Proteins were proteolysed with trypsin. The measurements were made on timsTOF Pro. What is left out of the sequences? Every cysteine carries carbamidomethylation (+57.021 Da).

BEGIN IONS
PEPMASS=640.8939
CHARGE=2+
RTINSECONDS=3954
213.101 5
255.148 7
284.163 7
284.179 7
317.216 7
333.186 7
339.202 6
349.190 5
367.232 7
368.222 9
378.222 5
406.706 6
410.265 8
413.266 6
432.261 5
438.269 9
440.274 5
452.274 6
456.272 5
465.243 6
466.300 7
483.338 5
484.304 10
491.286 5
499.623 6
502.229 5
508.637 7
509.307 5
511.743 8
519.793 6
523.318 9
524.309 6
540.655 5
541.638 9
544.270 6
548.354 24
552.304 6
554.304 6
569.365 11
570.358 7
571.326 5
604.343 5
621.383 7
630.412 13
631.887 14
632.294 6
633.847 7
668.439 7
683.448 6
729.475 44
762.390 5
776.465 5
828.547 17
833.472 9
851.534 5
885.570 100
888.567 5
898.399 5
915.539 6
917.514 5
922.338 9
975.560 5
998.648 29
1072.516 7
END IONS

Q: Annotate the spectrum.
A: y9+ = 885.570, y7+ = 729.475, y10+ = 998.648, y11++ = 548.354, y8+ = 828.547, precursor-H2O++ = 631.887, y6+ = 630.412, b10-H2O+ = 833.472, int PIGVV = 466.300, y3+ = 317.216, int PIGV = 367.232, y4-NH3+ = 413.266, b7+ = 552.304

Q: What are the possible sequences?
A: GAGPIGVVSLLVAK - 0.99

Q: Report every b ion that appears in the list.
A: b7.

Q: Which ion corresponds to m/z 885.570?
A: The ion y9+ gives the peak at m/z 885.570; it corresponds to the last 9 residues (GVVSLLVAK), charge 1+.